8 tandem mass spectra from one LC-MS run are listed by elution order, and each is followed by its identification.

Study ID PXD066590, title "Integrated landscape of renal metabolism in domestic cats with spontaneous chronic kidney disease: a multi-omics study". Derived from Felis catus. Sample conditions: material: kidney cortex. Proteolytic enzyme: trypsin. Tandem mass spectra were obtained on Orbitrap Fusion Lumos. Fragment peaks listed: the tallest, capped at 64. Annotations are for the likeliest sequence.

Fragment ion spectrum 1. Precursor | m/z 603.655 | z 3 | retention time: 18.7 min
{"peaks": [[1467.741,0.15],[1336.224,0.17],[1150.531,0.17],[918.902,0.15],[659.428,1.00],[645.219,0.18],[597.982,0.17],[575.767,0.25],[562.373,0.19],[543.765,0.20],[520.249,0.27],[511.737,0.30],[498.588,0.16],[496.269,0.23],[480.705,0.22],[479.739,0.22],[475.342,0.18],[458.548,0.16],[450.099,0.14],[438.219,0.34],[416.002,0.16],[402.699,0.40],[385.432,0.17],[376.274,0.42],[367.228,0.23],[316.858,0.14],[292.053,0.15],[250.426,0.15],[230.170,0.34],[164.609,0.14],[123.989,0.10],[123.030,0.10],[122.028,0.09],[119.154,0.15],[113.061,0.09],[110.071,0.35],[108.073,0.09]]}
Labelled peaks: {"110.07": "imm H", "230.17": "cleaved tag", "376.27": "y1", "402.70": "b5^2", "438.22": "b6^2", "475.34": "y2", "496.27": "b2", "511.74": "b7^2", "562.37": "y3", "575.77": "b8^2", "597.98": "parent-17^3", "659.43": "y4", "1150.53": "b8"}
Top candidate: [TMT6plex]-EHHGNAM[Oxidation]QPSVK[TMT6plex]
Certainty: 95%

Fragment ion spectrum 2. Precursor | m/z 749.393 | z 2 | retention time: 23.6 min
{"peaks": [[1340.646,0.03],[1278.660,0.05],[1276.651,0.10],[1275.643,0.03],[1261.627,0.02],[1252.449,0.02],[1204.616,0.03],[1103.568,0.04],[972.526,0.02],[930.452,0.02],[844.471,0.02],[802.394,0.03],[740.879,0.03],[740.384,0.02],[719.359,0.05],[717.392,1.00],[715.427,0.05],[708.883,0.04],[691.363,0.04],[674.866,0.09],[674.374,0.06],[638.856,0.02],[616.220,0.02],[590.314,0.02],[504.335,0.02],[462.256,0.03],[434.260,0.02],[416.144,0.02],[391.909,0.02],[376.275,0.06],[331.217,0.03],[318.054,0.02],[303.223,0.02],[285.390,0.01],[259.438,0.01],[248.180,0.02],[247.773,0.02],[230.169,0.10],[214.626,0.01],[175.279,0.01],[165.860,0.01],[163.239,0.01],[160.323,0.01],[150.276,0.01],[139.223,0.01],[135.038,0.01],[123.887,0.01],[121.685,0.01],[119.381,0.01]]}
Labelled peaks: {"230.17": "cleaved tag", "303.22": "a1", "331.22": "b1", "376.28": "y1", "434.26": "a2", "462.26": "b2", "504.34": "y2", "590.31": "b3", "691.36": "a4", "715.43": "y4-64", "717.39": "parent-64^2", "719.36": "b4", "740.38": "parent-18^2", "740.88": "parent-17^2", "802.39": "b5-64", "844.47": "y5-64", "930.45": "b6-64", "972.53": "y6-64", "1103.57": "y7-64"}
Top candidate: [TMT6plex]-TMQEM[Oxidation]QQK[TMT6plex]
Certainty: 90%

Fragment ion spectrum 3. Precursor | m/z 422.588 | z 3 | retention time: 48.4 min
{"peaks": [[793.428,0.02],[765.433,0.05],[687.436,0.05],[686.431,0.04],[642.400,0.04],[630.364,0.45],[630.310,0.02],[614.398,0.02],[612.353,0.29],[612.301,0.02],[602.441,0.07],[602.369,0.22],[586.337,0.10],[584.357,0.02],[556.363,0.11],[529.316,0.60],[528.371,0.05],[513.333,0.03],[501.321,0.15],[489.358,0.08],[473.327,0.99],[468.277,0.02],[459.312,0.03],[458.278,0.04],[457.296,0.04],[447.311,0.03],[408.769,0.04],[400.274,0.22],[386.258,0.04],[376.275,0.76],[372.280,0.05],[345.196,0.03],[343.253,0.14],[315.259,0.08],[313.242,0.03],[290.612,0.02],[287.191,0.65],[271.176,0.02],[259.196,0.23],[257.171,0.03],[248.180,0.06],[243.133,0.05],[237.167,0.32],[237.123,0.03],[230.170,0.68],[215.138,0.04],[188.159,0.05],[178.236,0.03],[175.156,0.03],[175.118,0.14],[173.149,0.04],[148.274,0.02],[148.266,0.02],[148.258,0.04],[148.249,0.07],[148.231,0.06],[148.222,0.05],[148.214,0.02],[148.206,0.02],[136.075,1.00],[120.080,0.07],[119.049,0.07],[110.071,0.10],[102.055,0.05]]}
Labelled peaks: {"102.06": "imm E", "136.08": "imm Y", "230.17": "cleaved tag", "237.17": "y2^2", "315.26": "a1", "343.25": "b1", "372.28": "a2", "376.28": "y1", "400.27": "b2", "473.33": "y2", "501.32": "a3", "529.32": "b3", "602.37": "a4", "612.35": "b4-18", "630.36": "b4", "765.43": "a5", "793.43": "b5"}
Top candidate: [TMT6plex]-LGETYPK[TMT6plex]
Certainty: 95%

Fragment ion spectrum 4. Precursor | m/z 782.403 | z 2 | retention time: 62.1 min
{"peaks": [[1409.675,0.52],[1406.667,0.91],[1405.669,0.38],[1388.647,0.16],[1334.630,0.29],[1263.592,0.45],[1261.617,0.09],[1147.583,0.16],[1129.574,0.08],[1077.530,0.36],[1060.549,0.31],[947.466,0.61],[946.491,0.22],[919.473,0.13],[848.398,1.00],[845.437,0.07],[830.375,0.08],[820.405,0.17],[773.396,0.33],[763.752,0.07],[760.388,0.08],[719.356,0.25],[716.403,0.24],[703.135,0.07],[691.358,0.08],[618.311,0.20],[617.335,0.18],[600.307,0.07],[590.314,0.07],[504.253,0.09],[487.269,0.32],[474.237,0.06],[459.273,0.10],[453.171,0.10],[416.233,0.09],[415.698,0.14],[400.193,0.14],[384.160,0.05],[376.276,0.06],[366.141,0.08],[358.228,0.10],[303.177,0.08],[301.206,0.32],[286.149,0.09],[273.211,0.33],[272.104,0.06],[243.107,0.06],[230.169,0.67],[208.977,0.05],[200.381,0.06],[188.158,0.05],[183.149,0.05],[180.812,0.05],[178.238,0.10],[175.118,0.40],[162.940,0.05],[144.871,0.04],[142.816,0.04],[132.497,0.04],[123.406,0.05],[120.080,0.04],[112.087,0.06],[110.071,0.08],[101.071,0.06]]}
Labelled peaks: {"101.07": "imm Q", "112.09": "imm R-17", "175.12": "y1", "230.17": "cleaved tag", "243.11": "NQ internal", "273.21": "a1", "286.15": "y2-17", "301.21": "b1", "303.18": "y2", "358.23": "b2", "400.19": "y3-17", "459.27": "a3", "487.27": "b3", "504.25": "y4", "590.31": "a4", "617.34": "y5", "618.31": "b4", "691.36": "a5", "716.40": "y6", "719.36": "b5", "773.40": "parent-18^2", "820.41": "a6", "845.44": "y7", "848.40": "b6", "919.47": "a7", "946.49": "y8", "947.47": "b7", "1060.55": "b8", "1077.53": "y9", "1129.57": "b9-18", "1147.58": "b9", "1261.62": "b10", "1263.59": "y11"}
Top candidate: [TMT6plex]-AGEMTEVLSNQR
Certainty: 99%

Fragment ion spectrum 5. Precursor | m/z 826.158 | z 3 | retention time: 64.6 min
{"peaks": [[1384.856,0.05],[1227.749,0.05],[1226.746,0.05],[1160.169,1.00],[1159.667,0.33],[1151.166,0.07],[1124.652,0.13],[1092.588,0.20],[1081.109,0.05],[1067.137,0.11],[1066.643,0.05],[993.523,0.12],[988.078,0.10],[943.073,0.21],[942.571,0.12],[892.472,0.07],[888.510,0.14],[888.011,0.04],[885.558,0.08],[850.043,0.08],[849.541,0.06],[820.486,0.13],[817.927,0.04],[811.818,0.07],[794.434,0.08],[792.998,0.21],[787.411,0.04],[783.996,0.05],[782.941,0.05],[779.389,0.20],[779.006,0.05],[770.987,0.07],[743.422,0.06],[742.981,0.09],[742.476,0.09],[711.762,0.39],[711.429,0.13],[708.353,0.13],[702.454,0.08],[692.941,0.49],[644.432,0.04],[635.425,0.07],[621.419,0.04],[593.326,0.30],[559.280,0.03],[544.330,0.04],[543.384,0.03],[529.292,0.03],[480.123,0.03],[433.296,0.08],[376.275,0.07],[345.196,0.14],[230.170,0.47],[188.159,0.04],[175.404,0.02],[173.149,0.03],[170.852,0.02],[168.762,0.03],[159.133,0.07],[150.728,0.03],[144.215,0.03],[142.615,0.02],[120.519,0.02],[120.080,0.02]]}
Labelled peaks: {"230.17": "cleaved tag", "345.20": "b1", "376.28": "y1", "433.30": "y2", "593.33": "y3", "635.43": "b5^2", "692.94": "b6^2", "702.45": "b2", "708.35": "y4", "711.43": "y13^3", "742.48": "b7^2", "742.98": "b7^2+i", "779.39": "y5", "782.94": "y10^2", "784.00": "b8-18^2", "793.00": "b8^2", "820.49": "parent-17^3", "849.54": "b9^2", "850.04": "b9^2+i", "888.01": "y12^2", "892.47": "y6", "942.57": "b11^2", "943.07": "b11^2+i", "993.52": "y7", "1066.64": "y13^2", "1067.14": "y13^2+i", "1092.59": "y8"}
Top candidate: [TMT6plex]-DK[TMT6plex]PLK[TMT6plex]DVTIADC[Carbamidomethyl]GK[TMT6plex]
Certainty: 99%

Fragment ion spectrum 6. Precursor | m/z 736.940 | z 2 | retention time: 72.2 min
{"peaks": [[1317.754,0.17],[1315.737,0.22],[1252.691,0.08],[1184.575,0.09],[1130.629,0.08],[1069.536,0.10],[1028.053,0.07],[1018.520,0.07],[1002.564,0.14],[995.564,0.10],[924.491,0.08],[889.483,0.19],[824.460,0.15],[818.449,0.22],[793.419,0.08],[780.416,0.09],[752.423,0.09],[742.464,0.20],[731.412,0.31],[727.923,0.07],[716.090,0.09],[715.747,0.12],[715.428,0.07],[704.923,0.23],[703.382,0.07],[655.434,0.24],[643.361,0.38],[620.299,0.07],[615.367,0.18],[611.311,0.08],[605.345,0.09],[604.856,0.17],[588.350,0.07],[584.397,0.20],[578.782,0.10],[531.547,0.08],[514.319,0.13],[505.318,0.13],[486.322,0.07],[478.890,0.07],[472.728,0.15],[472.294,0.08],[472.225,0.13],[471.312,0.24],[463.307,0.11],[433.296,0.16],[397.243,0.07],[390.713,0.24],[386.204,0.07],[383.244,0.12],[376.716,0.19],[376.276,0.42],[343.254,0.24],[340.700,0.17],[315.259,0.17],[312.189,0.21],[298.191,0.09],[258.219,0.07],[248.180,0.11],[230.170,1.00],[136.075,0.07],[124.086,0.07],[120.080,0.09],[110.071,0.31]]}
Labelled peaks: {"230.17": "cleaved tag", "315.26": "a1", "343.25": "b1", "376.28": "y1", "471.31": "b2", "505.32": "y2", "584.40": "b3", "655.43": "b4", "731.41": "y4", "742.46": "b5", "818.45": "y5", "889.48": "y6", "1002.56": "y7", "1130.63": "y8"}
Top candidate: [TMT6plex]-LQLASPEEK[TMT6plex]
Certainty: 99%

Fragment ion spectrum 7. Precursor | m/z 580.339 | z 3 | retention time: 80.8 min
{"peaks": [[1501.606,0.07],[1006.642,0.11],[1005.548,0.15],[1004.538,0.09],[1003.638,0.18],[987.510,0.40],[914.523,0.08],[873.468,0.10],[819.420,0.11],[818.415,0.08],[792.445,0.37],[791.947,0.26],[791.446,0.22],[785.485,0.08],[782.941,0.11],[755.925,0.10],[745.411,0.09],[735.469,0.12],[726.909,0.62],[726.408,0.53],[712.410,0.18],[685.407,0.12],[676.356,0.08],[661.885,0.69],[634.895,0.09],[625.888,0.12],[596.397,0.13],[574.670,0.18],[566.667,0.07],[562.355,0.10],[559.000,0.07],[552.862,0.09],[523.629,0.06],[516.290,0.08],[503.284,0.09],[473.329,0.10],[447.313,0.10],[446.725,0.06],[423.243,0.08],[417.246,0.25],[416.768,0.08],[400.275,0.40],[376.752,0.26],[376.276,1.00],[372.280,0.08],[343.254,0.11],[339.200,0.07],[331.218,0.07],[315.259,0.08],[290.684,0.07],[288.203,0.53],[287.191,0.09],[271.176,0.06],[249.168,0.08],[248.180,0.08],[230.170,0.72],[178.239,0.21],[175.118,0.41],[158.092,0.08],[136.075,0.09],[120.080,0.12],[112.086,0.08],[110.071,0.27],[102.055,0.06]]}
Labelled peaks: {"102.06": "imm E", "112.09": "imm R-17", "158.09": "y1-17", "175.12": "y1", "230.17": "cleaved tag", "271.18": "y2-17", "287.19": "b1", "288.20": "y2", "372.28": "a2", "376.75": "b5^2", "400.28": "b2", "416.77": "b6-17^2", "417.25": "y3", "596.40": "b4", "661.89": "b11^2", "726.41": "b12^2", "726.91": "y13^2", "735.47": "b5-17", "782.94": "b13^2", "819.42": "y7", "987.51": "y9"}
Top candidate: [TMT6plex]-GLPVRPASLSDELR
Certainty: 99%

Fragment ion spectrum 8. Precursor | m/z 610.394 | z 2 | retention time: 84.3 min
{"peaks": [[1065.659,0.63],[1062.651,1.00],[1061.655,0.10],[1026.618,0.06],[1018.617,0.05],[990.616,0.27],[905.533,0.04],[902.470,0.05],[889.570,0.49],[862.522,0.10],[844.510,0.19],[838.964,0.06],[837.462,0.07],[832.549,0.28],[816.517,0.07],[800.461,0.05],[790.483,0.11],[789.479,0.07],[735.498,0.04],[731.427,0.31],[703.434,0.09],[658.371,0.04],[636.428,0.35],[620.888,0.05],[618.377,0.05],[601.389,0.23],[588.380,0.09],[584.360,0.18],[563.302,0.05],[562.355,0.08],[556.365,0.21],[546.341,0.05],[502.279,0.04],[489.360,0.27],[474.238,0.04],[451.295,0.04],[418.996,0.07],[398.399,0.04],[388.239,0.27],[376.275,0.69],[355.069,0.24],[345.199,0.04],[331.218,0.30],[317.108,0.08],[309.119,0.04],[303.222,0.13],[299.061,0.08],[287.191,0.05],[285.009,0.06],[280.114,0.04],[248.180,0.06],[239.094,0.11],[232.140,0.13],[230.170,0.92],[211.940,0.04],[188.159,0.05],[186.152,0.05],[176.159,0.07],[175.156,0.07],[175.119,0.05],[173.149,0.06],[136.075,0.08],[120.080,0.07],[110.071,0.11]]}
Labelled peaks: {"120.08": "imm F", "230.17": "cleaved tag", "303.22": "a1", "331.22": "b1", "376.28": "y1", "388.24": "b2", "489.36": "y2", "556.37": "a4", "584.36": "b4", "601.39": "parent-18^2", "636.43": "y3", "703.43": "a5", "731.43": "b5", "735.50": "y4", "816.52": "a6", "832.55": "y5", "844.51": "b6", "889.57": "y6"}
Top candidate: [TMT6plex]-TGPVFLK[TMT6plex]
Certainty: 99%